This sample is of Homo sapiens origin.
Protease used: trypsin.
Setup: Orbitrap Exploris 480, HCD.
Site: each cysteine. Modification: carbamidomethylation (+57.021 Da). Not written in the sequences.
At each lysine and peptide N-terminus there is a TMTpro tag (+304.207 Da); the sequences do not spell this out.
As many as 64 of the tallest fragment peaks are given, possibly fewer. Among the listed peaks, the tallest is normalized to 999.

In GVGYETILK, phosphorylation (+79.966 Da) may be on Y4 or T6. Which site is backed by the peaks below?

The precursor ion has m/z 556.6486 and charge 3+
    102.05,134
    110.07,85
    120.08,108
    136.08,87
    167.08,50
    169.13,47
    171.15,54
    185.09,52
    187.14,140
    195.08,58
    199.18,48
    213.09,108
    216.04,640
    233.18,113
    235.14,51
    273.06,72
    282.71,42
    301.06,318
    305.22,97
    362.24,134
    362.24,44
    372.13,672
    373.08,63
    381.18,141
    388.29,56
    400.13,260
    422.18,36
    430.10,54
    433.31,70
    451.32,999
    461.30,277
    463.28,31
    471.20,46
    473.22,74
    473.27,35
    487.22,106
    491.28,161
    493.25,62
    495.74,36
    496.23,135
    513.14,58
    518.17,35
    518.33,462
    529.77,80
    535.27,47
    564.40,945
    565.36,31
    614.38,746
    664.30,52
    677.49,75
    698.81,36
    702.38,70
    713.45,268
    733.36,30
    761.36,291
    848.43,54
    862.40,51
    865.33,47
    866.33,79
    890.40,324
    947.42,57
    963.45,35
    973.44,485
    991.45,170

With the modification on Y4 there is a fit to b4+ at 761.36 and b5+ at 890.40; with it on T6 there is not. GVGY[Phospho]ETILK, with Y4 as the site.

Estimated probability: 99%
Interpreted peaks:
Imm-E	102.05
Imm-Y	136.08
Imm-Y(ph)	216.04
internal GY[Phospho]-CO	273.06
y2++	282.71
internal GY[Phospho]	301.06
whole tag	305.22
b1+	362.24
internal Y[Phospho]E	373.08
internal VGY[Phospho]	400.13
internal GY[Phospho]E	430.10
a2+	433.31
y1+	451.32
b2+	461.30
b3+	518.33
y2+	564.40
y3+	677.49
a4+	733.36
b4+	761.36
a5+	862.40
b5+	890.40
a6+	963.45
b6-H2O+	973.44
b6+	991.45